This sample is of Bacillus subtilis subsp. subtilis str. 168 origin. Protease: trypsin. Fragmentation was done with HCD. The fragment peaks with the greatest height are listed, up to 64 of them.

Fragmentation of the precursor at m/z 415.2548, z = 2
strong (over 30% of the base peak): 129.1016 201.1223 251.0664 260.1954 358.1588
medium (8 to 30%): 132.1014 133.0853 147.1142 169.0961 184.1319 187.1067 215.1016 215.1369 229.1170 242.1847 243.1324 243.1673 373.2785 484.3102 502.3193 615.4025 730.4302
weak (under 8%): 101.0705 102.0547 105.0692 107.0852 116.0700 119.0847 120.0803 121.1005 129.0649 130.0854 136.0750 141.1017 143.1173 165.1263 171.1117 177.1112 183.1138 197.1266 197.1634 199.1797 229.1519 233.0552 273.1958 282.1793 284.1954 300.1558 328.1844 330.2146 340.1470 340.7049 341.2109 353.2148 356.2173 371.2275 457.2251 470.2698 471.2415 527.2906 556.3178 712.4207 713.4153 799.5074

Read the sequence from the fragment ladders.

Given a precursor m/z of 415.2548 and a charge of 2+, the neutral mass equals 828.495 Da.

The y series goes from the C-terminus, and its starting value is water plus a proton (19.018):
y1 132.1014: +113.0836 = L/I
y2 260.1954: +128.0940 = K
y3 373.2785: +113.0831 = L/I
y4 502.3193: +129.0408 = E
y5 615.4025: +113.0832 = L/I
y6 730.4302: +115.0277 = D
Final y -> MH+: 99.07 = V

b series, N-terminal end first, starting from the mass of a proton (1.007):
b2 215.1016: +214.0943 = a mass that would fit D + V
b3 328.1844: +113.0828 = L/I
b4 457.2251: +129.0407 = E
MH+ - H2O - last b ion: 354.27 = residues not identified by this step

Peptide match VDIEIKL; calc. mass 828.496 Da. The masses do not tell L from I, so that choice is not read from the ladders.

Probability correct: 0.99
Marked peaks:
mz,ion
260.1954,y(2)
358.1588,int(DIE)
187.1067,a(2)
242.1847,y(2)-H2O
215.1016,b(2)
373.2785,y(3)
730.4302,y(6)
615.4025,y(5)
502.3193,y(4)
484.3102,y(4)-H2O
132.1014,y(1)
243.1673,y(2)-NH3
471.2415,int(DIEI)
328.1844,b(3)
102.0547,imm. E
371.2275,int(EIK)
457.2251,b(4)
356.2173,int(IEI)
712.4207,y(6)-H2O
340.7049,b(6)-H2O++
353.2148,int(EIK-H2O)
340.1470,int(DIE-H2O)